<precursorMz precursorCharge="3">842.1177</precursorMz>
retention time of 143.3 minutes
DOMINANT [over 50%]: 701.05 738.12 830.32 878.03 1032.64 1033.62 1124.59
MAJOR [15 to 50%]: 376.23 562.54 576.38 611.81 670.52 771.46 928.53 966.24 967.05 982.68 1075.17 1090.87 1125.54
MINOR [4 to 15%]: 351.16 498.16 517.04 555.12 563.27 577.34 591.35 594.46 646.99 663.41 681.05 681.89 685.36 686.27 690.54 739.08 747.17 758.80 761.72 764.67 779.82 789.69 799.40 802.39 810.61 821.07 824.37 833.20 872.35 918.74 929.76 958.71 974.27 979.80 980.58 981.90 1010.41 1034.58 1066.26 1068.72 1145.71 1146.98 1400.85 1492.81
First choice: [TMT6plex]-GGFSFGNVEPASLPSASVFVLGR - highly likely
Calculated mass: 2523.3325 Da
Mass error: -0.5 ppm
Intensity explained: 42%
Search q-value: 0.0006
Protein: Nuclear pore complex protein Nup153 (NUP153, P49790)
Stretches of unproven order: G1-S4, F5-G6, N7-E9, P10-A11, P14-V18, F19-L21, G22-R23
Peak annotations: 517.04 (y10^2), 591.35 (y5), 646.99 (b11^2), 690.54 (y6 or b12^2), 701.05 (y14^2), 738.12 (b13-H2O^2), 747.17 (b13^2), 872.35 (y17^2), 958.71 (b18-H2O^2), 974.27 (y19^2), 1032.64 (y10), 1033.62 (y10 isotope), 1090.87 (b20^2 or y21^2), 1124.59 (b9), 1125.54 (b9 isotope), 1145.71 (y11), 1146.98 (b21^2), 1400.85 (y14), 1492.81 (b13)

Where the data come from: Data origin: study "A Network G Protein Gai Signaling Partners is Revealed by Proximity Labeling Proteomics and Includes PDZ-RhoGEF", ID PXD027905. This sample is of Homo sapiens origin. The peptides result from digestion with trypsin. Mass spectrometer: Orbitrap Fusion. Fragmentation method: CID. Fragment m/z values are accurate only to about 0.5.